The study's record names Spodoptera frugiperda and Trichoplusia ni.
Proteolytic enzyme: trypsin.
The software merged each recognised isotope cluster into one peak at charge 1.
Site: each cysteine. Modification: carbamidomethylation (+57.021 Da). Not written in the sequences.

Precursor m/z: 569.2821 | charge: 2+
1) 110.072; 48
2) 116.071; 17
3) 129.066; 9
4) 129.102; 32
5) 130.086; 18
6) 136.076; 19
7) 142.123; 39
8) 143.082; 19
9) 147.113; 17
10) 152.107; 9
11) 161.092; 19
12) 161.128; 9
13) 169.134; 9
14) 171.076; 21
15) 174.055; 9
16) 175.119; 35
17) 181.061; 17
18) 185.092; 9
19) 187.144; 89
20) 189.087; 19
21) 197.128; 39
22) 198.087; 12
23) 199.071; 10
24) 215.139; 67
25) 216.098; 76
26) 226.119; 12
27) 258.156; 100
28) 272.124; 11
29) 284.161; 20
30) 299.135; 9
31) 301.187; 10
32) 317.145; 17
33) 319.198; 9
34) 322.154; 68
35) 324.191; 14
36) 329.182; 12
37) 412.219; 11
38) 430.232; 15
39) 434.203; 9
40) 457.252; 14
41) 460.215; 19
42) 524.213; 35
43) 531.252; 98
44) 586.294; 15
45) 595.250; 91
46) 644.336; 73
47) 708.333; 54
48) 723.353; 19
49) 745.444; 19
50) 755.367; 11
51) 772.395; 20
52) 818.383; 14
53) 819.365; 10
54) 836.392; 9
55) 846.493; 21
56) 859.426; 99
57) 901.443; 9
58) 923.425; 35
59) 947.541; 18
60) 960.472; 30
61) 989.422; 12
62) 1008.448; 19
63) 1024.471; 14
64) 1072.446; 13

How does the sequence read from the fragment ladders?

From precursor m/z 569.2821 and charge 2+, the neutral mass comes to 1136.550 Da.

The y series goes from the C-terminus, and its starting value is water plus a proton (19.018):
y1 175.119: +156.101 = R
y2 322.154: +147.035 = M(+15.99)
y4 524.213: +202.059 = a gap consistent with A + M, or D + S
y5 595.250: +71.037 = A
y6 708.333: +113.083 = L/I
y7 836.392: +128.059 = Q
y8 923.425: +87.033 = S
y9 1024.471: +101.046 = T
Final y -> MH+: 113.09 = L/I

For the b series, read from the N-terminus and start from a proton (1.007):
b2 215.139: +214.132 = a gap consistent with L/I + T
b4 430.232: +215.093 = a gap consistent with N + T, or Q + S

Together the steps give LTSQLA<gap 202.059>M[+15.9949]R, with each open stretch written as its mass. Any L could be I.

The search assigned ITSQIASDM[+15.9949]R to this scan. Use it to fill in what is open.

202.059 = SD (calculated 202.059)
Total: 1136.550 Da calculated, 1136.550 Da from the precursor.

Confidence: 99%
Fragment annotation: [(175.119, "y_1"), (322.154, "y_2"), (524.213, "y_4"), (595.250, "y_5"), (708.333, "y_6"), (836.392, "y_7"), (923.425, "y_8"), (1024.471, "y_9"), (215.139, "b_2"), (430.232, "b_4"), (258.156, "y_2-CH4SO"), (460.215, "y_4-CH4SO"), (531.252, "y_5-CH4SO"), (644.336, "y_6-CH4SO"), (772.395, "y_7-CH4SO"), (818.383, "y_7-H2O"), (819.365, "y_7-NH3"), (859.426, "y_8-CH4SO"), (960.472, "y_9-CH4SO"), (197.128, "b_2-H2O"), (284.161, "b_3-H2O"), (412.219, "b_4-H2O"), (187.144, "a_2"), (299.135, "int. TSQ-H2O"), (317.145, "int. TSQ"), (329.182, "int. SQI")]